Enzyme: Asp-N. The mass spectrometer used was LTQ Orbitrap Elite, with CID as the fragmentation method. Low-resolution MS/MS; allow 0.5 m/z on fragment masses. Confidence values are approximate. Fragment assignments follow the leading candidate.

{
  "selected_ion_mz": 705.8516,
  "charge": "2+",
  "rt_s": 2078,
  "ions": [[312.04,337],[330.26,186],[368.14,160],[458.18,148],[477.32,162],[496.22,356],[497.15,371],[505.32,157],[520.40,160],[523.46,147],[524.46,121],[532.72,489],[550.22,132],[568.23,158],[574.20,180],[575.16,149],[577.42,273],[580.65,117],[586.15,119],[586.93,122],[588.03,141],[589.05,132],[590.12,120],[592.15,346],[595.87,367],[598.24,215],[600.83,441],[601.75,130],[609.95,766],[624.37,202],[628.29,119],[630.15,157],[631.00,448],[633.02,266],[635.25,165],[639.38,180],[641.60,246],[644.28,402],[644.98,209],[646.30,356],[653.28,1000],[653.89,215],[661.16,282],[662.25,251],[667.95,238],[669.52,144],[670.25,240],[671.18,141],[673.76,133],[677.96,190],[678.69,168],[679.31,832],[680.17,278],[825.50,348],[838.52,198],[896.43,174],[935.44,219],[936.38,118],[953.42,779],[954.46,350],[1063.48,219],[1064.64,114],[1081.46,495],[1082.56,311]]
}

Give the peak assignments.
b3-H2O: 312.04
y5 or b4: 458.18
y11 2+ or b10 2+: 477.32
b5-H2O: 497.15
b6-H2O: 568.23
b6: 586.15
b13 2+: 609.95
b14 2+: 653.28
y9: 825.50
y10: 896.43
b10-H2O or y11-H2O: 935.44
y11: 953.42
y11 isotope: 954.46
b12-H2O or y12-H2O: 1063.48
y12: 1081.46
y12 isotope: 1082.56

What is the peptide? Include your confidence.
ESLQGAKPAAGAHSS 99%

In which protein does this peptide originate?
Vesicle-associated membrane protein-associated protein scs2 (scs2, O60119), residues 320 to 334.

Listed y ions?
y9, y10, y11 and y12.

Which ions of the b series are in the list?
b6, b13 and b14.